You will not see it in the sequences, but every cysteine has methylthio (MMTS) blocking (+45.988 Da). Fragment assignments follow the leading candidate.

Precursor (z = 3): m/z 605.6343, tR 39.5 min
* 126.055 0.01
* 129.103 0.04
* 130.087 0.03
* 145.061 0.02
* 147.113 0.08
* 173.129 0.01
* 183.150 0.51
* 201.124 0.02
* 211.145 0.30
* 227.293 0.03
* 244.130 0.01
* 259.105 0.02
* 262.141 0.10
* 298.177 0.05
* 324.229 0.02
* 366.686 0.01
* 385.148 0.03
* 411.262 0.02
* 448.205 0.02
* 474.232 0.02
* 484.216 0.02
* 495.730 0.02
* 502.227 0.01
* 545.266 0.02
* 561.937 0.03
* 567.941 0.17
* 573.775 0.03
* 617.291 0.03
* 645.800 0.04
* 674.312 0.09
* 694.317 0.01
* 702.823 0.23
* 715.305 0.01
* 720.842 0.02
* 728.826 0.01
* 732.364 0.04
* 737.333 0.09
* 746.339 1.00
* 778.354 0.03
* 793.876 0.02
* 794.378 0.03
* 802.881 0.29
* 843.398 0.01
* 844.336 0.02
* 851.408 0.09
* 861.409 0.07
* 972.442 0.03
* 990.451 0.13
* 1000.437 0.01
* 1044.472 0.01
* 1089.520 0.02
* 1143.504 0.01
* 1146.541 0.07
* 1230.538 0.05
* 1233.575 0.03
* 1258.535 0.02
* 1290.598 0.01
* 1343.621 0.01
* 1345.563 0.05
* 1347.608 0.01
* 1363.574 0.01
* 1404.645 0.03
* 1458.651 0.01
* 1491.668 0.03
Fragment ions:
147.113 → y1 +K
262.141 → y2 +D
448.205 → y4 +GE
732.364 → y6 +QR
366.686 → y6^2
861.409 → y7 +E
990.451 → y8 +E
495.730 → y8^2
1089.520 → y9 +V
545.266 → y9^2
1146.541 → y10 +G
573.775 → y10^2
1233.575 → y11 +S
617.291 → y11^2
1290.598 → y12 +G
645.800 → y12^2
1347.608 → y13 +G
674.312 → y13^2
1404.645 → y14 +G
702.823 → y14^2
1491.668 → y15 +S
746.339 → y15^2
802.881 → y16^2 +I
851.408 → y17^2 +P
567.941 → y17^3
211.145 → b2 +LP
324.229 → b3 +I
411.262 → b4 +S
129.103 → y1-H2O
130.087 → y1-NH3
244.130 → y2-H2O
843.398 → y7-H2O
972.442 → y8-H2O
694.317 → y14-NH3^2
737.333 → y15-H2O^2
793.876 → y16-H2O^2
183.150 → a2
145.061 → SG internal
173.129 → IS-CO internal
201.124 → IS internal
259.105 → SGGG internal
298.177 → PIS internal
794.378 → y16-H2O^2+i
Rank 1: LPISGGGSGVEEQRGEDK
Estimated confidence: firm, 99%
Next best: n/a
Mods: none
Formula: C74H123N23O30
Theoretical neutral mass: 1813.8806 Da
Matched intensity: 90%
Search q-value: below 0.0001
Residues the ladder does not order: Q13-R14, G15-E16

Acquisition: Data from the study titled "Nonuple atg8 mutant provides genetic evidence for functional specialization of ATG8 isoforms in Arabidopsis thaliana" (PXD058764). Sample species: Arabidopsis thaliana. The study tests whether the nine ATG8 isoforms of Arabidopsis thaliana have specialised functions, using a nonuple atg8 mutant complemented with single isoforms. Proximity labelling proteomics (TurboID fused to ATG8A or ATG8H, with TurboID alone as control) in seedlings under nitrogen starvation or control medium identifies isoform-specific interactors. The sample: strain: Col-0; material: seedlings, 7-day-old; extract: streptavidin pull-down of biotinylated proteins, on-bead trypsin digest. Proteolytic enzyme: trypsin. Spectra were recorded on Orbitrap Exploris 480 using HCD fragmentation.